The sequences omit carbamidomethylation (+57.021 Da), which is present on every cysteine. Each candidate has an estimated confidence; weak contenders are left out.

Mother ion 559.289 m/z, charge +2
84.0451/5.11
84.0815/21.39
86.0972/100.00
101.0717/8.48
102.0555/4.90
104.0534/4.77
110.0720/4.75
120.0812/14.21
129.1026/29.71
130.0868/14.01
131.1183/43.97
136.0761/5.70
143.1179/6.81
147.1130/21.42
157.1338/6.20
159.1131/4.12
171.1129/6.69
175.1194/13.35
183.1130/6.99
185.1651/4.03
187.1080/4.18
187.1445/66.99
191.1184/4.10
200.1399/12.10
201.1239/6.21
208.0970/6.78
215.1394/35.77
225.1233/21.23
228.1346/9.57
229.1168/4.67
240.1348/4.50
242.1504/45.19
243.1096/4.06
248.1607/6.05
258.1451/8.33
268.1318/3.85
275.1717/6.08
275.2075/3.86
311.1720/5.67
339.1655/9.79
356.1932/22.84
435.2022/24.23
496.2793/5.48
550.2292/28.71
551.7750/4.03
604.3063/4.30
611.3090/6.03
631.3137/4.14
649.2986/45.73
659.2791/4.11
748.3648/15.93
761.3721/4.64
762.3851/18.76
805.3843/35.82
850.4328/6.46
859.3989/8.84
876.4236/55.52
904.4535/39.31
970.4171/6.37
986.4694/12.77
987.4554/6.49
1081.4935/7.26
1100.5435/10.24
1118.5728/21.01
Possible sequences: {"LQNIVDCQK": "very strong"}
Theoretical neutral mass: 1116.5597 Da
Cleavages seen: 7 of 8
Protein: Carbamoyl phosphate synthase arginine-specific large chain, mitochondrial (SMACR_04331, A0A8S9A1H8)
Residues: 503-511
Taxon: Sordaria macrospora
Precursor neutral mass: 1116.563 Da
Order not shown by the fragments: L1-Q2
Peak identities:
  147.1130 y1
  275.1717 y2
  435.2022 y3
  550.2292 y4
  649.2986 y5
  762.3851 y6
  876.4236 y7
  242.1504 b2
  356.1932 b3
  129.1026 y1-H2O
  130.0868 y1-NH3
  258.1451 y2-NH3
  859.3989 y7-NH3
  986.4694 y8-H2O
  987.4554 y8-NH3
  225.1233 b2-NH3
  339.1655 b3-NH3
  200.1399 int NI-CO
  228.1346 int NI
  243.1096 int QN
  84.0451 imm(Q-NH3)
  84.0815 imm(K-NH3)
  86.0972 imm(L/I)
  101.0717 imm(Q)

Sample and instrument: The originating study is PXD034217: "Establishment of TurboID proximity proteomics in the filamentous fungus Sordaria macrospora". Species of origin: Sordaria macrospora. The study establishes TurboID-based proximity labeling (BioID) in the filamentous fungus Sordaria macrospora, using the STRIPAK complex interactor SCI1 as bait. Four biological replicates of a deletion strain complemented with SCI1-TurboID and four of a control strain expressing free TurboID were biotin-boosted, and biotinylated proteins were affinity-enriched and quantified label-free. Mycelium ground in liquid nitrogen, lysed, SDS-denatured; biotinylated proteins enriched on Strep-Tactin Sepharose, short SDS-PAGE, in-gel trypsin digest, C18 StageTips; nanoLC C18 50 cm, Q Exactive HF, HCD, label-free quantification (MaxQuant). Recorded for this sample: material: mycelium; medium: Sordaria Westergaard's medium with 50 nM biotin and 40 mg/L arginine; time: 4 days growth; treatment: biotin boost 10 µM, 30 min; extract: biotin affinity purification (Strep-Tactin). Cleaved with trypsin. Spectra from Q Exactive HF. Multiply charged fragments may be listed at their singly charged m/z, since the data were charge-deconvoluted.